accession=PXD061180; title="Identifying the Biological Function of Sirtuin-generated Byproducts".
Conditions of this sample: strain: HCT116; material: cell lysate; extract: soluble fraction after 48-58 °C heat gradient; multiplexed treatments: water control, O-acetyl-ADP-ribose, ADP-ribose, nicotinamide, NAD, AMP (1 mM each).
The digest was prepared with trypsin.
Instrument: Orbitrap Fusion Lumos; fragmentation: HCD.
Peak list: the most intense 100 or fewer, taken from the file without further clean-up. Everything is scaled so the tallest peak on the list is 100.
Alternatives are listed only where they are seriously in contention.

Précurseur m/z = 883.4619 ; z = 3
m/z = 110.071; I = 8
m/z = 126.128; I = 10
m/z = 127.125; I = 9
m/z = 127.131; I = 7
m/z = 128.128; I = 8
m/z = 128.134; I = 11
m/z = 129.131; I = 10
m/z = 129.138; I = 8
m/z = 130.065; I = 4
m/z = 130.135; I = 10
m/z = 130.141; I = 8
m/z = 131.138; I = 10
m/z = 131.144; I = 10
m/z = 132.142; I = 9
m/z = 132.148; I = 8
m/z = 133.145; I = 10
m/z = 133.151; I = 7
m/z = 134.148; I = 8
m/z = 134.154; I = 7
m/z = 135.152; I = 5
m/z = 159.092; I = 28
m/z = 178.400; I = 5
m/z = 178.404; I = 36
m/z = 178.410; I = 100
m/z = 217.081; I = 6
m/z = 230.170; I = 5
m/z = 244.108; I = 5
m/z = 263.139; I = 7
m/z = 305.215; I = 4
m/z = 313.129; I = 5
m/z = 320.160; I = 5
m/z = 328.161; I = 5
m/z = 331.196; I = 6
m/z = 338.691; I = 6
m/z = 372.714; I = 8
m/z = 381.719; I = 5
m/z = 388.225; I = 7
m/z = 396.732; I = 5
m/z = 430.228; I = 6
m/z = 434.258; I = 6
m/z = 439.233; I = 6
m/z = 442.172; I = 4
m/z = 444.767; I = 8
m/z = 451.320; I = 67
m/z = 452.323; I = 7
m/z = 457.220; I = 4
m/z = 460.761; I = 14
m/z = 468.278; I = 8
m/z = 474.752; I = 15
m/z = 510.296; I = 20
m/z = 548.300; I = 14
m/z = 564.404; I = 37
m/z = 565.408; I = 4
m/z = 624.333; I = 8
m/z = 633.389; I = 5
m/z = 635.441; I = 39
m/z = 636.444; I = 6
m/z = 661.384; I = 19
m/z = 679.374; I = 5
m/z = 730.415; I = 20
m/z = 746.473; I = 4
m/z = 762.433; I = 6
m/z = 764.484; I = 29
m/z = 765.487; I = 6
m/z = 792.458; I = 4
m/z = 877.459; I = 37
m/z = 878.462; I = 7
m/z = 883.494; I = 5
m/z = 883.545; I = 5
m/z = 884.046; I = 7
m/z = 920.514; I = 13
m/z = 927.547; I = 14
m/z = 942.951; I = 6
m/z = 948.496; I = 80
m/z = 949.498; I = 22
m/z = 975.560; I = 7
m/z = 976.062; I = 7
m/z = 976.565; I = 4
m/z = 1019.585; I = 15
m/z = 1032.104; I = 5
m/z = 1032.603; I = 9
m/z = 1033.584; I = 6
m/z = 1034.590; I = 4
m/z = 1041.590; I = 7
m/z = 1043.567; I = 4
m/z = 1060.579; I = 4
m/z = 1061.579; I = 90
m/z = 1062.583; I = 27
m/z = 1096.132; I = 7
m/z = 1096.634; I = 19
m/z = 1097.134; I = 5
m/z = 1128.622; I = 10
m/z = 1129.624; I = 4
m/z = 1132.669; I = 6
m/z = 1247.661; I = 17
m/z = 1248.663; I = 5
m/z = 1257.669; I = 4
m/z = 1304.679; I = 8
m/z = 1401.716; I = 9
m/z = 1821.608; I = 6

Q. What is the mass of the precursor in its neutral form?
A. First m/z − 1.00728, then × 3: 2647.364 Da.

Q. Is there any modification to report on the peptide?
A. Yes: a TMTpro tag on the N-terminus and a TMTpro tag on K18.

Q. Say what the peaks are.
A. reporter ion 126.128; reporter ion 127.125; reporter ion 127.131; reporter ion 128.128; reporter ion 128.134; reporter ion 129.131; reporter ion 129.138; reporter ion 130.135; reporter ion 130.141; reporter ion 131.138; reporter ion 131.144; reporter ion 132.142; reporter ion 132.148; reporter ion 133.145; reporter ion 133.151; reporter ion 134.148; reporter ion 134.154; reporter ion 135.152; W immonium 159.092; int(TD) 217.081; int(WG) 244.108; intact tag 305.215; b1 434.258; y1 451.320; y1 M+1 452.323; b2 548.300; y2 564.404; y2 M+1 565.408; a3 633.389; y3 635.441; y3 M+1 636.444; b3 661.384; y4-H2O 746.473; b4 762.433; y4 764.484; y4 M+1 765.487; b5 877.459; b5 M+1 878.462; y5 927.547; b6 948.496; b6 M+1 949.498; a7 1033.584; a7 M+1 1034.590; y6 1041.590; b7-H2O 1043.567; b7 1061.579; b7 M+1 1062.583; y7 1128.622; y7 M+1 1129.624; b8 1247.661; b8 M+1 1248.663; y8 1257.669; b9 1304.679; y10 1401.716

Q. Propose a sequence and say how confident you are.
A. [TMTpro]-ENITDAIWGSESNYEAIK[TMTpro] - 0.99

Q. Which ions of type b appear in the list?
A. b1, b2, b3, b4, b5, b6, b7, b8 and b9.